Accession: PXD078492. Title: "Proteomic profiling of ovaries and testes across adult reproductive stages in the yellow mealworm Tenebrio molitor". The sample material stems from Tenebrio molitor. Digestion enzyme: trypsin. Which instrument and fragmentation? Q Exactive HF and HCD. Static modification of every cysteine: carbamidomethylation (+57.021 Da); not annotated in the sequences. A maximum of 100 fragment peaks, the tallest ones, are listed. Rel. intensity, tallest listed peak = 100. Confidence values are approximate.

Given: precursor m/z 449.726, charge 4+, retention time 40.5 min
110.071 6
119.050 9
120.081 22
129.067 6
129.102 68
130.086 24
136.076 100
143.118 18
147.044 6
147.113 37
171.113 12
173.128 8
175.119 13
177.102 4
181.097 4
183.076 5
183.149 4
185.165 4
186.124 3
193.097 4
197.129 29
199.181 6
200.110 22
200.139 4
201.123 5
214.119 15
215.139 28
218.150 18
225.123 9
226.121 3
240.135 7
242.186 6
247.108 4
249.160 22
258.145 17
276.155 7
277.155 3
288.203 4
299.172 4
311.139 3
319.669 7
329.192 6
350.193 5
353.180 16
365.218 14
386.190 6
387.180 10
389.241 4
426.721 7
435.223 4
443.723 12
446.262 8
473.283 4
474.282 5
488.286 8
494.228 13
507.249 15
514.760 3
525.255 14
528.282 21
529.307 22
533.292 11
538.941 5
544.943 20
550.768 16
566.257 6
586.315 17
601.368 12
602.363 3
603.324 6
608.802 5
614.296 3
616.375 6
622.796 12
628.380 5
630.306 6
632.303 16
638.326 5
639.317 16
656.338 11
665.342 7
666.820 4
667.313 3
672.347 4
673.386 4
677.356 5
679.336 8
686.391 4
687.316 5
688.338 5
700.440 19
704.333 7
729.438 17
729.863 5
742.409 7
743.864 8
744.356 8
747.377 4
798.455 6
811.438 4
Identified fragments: 147.113 [y1+], 276.155 [y2+], 389.241 [y3+], 446.262 [y4+], 533.292 [y5+], 435.223 [y11+++], 507.249 [y13+++], 544.943 [y14+++], 277.155 [b2+], 525.255 [b8++], 632.303 [b10++], 704.333 [b12++], 129.102 [y1-H2O+], 130.086 [y1-NH3+], 258.145 [y2-H2O+], 630.306 [y6-H2O+], 666.820 [b11-H2O++], 667.313 [b11-NH3++], 249.160 [a2+], 136.076 [Imm-Y]
Top candidate: YLTDRREDVDSGLEK
Confidence in the match: 0.99
Calculated mass: 1794.8748 Da
Backbone bonds with an ion: 9 of 14
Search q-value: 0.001
Neutral mass: 1794.875 Da
Residues whose order the peaks leave open: T3-D4, R5-D8, V9-D10